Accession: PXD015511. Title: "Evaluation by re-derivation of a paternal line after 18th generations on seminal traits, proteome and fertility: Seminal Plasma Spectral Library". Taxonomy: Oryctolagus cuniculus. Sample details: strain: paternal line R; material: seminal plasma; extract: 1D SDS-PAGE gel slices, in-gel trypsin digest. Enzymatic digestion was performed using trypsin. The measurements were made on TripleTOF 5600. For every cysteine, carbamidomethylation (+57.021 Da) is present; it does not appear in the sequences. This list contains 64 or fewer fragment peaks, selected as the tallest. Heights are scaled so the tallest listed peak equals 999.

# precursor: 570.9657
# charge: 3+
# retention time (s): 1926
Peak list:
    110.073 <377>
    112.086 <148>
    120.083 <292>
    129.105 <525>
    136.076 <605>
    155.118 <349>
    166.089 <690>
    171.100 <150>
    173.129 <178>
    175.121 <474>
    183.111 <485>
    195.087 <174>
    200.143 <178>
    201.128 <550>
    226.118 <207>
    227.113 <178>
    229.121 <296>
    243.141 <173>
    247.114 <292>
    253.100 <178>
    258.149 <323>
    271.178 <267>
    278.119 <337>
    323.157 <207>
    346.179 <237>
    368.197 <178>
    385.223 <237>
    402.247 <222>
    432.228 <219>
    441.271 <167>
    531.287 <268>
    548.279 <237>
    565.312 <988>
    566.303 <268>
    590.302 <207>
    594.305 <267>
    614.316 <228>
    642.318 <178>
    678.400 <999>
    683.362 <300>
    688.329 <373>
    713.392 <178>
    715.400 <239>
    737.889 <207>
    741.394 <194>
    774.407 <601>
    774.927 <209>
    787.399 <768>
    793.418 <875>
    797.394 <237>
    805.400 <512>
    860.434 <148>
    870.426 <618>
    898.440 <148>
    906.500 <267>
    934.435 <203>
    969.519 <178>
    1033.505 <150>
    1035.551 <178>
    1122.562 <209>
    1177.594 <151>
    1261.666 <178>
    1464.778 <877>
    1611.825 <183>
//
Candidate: VM(ox)VSRSEIDLYNIR
Estimated probability: 99%
Other candidates: -
Modifications: oxidation on M2; Elemental formula: C73H123N21O24S; Calculated mass: 1709.8771 Da; Mass error: -1.0 ppm; Explained intensity: 44%; Cleavages seen: 11 of 13; Source protein: Annexin (ANXA5, G1TED6); Residues: 272-285
Peak identities: 136.076 = imm Y | 175.121 = y1+ | 229.121 = int ID | 247.114 = b2+ | 271.178 = y2-NH3+ | 346.179 = b3+ | 385.223 = y3-NH3+ | 402.247 = y3+ | 548.279 = y4-NH3+ | 565.312 = y4+ | 678.400 = y5+ | 683.362 = y11++ | 741.394 = b7-CH4SO+ | 793.418 = y6+ | 797.394 = y13-H2O++ | 805.400 = b7+ | 906.500 = y7+ | 1033.505 = b9+ | 1035.551 = y8+ | 1122.562 = y9+ | 1261.666 = y10-NH3+ | 1464.778 = y12+ | 1611.825 = y13+